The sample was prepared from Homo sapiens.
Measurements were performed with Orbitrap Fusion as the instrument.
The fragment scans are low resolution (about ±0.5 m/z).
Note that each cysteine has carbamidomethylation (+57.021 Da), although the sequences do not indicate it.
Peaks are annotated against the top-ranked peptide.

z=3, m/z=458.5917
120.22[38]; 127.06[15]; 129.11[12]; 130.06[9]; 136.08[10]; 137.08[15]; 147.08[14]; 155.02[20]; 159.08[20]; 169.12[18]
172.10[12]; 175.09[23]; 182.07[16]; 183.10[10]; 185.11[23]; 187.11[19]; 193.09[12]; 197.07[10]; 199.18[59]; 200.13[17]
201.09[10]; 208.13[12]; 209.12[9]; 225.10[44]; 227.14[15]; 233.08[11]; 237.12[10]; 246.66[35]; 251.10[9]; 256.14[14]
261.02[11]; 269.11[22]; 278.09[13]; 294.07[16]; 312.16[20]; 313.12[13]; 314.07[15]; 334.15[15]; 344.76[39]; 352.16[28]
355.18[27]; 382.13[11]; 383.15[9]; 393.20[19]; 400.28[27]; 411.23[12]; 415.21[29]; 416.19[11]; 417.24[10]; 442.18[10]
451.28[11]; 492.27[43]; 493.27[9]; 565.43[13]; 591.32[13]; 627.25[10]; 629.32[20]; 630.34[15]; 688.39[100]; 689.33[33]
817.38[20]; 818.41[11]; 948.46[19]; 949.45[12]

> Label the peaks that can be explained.
185.11 y(1), 256.14 y(2), 492.27 y(4), 246.66 y(4)^2, 591.32 y(5), 688.39 y(6), 344.76 y(6)^2, 817.38 y(7), 948.46 y(8), 227.14 b(2), 442.18 b(8)^2, 199.18 a(2), 355.18 y(3) or b(3), 493.27 y(4) 13C, 689.33 y(6) 13C, 818.41 y(7) 13C, 949.45 y(8) 13C

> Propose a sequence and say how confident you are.
LLQAMEPVHVAR[Label:13C(6)15N(4)] (prob. 99%)

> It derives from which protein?
26S proteasome non-ATPase regulatory subunit 5 (PSMD5, Q16401), residues 71 to 82.